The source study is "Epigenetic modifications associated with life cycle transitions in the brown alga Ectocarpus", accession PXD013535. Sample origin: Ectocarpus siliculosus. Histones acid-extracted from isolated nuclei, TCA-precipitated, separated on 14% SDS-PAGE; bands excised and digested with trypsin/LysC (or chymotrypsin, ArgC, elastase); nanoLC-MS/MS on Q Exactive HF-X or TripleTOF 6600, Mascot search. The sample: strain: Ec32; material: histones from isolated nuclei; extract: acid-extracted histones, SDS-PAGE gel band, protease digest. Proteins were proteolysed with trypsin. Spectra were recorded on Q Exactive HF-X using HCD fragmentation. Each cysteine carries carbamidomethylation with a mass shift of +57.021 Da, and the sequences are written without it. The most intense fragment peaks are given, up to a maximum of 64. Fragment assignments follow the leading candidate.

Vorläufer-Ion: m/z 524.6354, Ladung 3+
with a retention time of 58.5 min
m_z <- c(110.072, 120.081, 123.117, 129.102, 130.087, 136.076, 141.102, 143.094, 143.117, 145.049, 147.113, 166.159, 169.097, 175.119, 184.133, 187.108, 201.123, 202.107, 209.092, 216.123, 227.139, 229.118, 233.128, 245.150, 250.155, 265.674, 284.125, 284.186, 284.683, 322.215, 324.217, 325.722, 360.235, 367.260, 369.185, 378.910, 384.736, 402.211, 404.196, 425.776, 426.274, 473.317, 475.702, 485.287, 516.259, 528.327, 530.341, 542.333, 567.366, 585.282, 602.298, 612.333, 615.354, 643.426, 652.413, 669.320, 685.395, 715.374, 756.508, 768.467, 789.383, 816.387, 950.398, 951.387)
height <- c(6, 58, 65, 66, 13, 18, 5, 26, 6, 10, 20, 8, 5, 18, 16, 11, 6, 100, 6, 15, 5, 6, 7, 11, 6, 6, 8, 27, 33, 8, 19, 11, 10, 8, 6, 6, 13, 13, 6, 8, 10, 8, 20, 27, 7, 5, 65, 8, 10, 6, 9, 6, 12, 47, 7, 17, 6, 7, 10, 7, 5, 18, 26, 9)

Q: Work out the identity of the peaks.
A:
120.081  immonium F
175.119  y_1
187.108  a_2
265.674  y_5^2+
322.215  y_6^2+
360.235  y_3
473.317  y_4
530.341  y_5
615.354  y_11^2+
643.426  y_6
669.320  b_6
756.508  y_7
816.387  b_7

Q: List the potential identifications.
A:
1) DVKPDNFLIGLGKR [0.99]

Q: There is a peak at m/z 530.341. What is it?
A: mz=530.341; ion=y_5; description=the last 5 residues (GLGKR), charge 1+

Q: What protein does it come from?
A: Casein kinase I (CK, D7FMN1), residues 232 to 245.